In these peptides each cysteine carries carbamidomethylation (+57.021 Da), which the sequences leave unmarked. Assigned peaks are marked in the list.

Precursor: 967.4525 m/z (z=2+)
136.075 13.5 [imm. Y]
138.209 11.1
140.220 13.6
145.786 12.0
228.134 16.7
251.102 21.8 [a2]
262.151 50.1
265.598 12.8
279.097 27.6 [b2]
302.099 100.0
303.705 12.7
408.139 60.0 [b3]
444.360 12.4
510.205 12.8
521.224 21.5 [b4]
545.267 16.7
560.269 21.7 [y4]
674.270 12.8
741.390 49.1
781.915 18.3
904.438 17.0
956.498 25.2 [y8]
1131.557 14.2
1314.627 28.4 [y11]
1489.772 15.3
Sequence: DYELVENDPSLVSYYK 90%
PTMs: none; Calculated mass: 1932.8993 Da; Precursor mass error: -4.6 ppm; Intensity explained: 36%; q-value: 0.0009; Protein's organism: Liquorilactobacillus hordei; Order not fixed by the main ion series: D1-Y2, E6-D8, P9-V12, S13-K16

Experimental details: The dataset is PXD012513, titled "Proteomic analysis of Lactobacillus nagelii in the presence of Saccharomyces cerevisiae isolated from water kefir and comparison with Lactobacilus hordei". Experimental condition: organism: Liquorilactobacillus hordei; strain: TMW 1.1822; material: whole culture cells; treatment: none (single culture); time: 10 hour; medium: water kefir medium. The peptides result from digestion with trypsin. Setup: Q Exactive HF, HCD.